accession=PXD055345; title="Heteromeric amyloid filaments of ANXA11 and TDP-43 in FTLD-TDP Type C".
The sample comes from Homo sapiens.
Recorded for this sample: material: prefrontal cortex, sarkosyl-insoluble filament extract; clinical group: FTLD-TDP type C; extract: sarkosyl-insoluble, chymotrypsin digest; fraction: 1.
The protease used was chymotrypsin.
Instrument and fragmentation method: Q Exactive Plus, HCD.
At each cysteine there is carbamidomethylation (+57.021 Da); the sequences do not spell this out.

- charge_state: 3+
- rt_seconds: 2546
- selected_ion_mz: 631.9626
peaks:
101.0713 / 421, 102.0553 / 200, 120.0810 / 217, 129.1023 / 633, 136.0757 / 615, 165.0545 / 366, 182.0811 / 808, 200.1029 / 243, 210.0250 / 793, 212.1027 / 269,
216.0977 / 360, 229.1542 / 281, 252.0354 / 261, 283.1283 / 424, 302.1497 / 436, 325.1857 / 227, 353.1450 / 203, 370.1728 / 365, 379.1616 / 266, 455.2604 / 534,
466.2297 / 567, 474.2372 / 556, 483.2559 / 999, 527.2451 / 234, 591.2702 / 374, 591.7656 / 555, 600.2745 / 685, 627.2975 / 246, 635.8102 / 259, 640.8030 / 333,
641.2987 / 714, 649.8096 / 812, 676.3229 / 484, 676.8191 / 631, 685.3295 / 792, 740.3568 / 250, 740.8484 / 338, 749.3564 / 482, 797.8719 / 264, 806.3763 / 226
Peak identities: y1 (182.08); y2 (283.13); b9 2+ (600.27); b10 2+ (649.81); b11 2+ (685.33); b12 2+ (749.36); b13 2+ (806.38); y3-H2O (379.16); b2-H2O 2+ (120.08); b8-NH3 2+ (527.25); b9-H2O 2+ (591.27); b9-NH3 2+ (591.77); b10-H2O 2+ (640.80); b10-NH3 2+ (641.30); b11-H2O 2+ (676.32); b11-NH3 2+ (676.82); b12-H2O 2+ (740.36); b12-NH3 2+ (740.85); b13-NH3 2+ (797.87); a1 (101.07); internal-AQ (200.10); internal-NT (216.10); Imm-E (102.06); Imm-Y (136.08)
Candidate peptides: {"QKRHEDFEEVAQNTY": "90%"}
Modified residues: none; Formula: C81H120N24O29; Calculated mass: 1892.8653 Da; Mass error: +0.4 ppm; Intensity explained: 61%; Bond coverage: 6 of 14; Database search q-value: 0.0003; Source protein: Triple functional domain protein (TRIO, O75962); Precursor neutral mass: 1892.866 Da